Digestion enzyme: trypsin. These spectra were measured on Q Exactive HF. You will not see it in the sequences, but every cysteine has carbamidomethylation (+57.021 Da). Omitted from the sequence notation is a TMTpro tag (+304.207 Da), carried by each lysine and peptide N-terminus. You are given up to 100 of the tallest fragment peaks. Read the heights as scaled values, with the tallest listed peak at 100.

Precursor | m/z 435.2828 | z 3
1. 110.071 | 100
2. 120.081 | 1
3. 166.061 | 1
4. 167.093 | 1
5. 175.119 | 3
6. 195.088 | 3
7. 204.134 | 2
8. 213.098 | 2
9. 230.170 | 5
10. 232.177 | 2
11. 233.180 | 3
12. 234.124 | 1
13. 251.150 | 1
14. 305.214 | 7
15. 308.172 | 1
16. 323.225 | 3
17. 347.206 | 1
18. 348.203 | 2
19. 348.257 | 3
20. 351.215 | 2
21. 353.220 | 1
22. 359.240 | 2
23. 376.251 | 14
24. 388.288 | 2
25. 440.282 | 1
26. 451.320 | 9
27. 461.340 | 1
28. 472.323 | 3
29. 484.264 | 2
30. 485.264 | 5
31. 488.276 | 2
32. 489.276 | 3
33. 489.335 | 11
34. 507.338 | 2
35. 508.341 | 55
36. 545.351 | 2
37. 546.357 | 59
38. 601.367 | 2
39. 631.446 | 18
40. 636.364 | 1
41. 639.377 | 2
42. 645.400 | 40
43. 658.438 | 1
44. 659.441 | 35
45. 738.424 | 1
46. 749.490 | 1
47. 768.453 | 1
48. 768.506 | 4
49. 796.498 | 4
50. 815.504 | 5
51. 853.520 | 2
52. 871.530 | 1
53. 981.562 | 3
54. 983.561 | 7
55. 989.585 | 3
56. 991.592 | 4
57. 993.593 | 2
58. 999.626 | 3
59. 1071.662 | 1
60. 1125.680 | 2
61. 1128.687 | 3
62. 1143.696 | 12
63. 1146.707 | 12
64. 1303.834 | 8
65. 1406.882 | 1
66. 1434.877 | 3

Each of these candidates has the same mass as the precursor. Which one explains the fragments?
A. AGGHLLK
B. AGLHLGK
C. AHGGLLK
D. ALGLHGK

(D)
In terms of matched b and y ions, the counts are 3 for A, 6 for B, 3 for C and 10 for D.

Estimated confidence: firm
Interpreted peaks: 451.320 -> y1 | 508.341 -> y2 | 645.400 -> y3 | 815.504 -> y5 | 376.251 -> b1 | 489.335 -> b2 | 546.357 -> b3 | 659.441 -> b4 | 796.498 -> b5 | 853.520 -> b6 | 348.257 -> a1 | 461.340 -> a2 | 631.446 -> a4 | 768.506 -> a5 | 1303.834 -> p | 167.093 -> HG-CO internal | 195.088 -> HG internal | 251.150 -> LH internal | 308.172 -> GLH internal | 110.071 -> imm(H) | 305.214 -> intact tag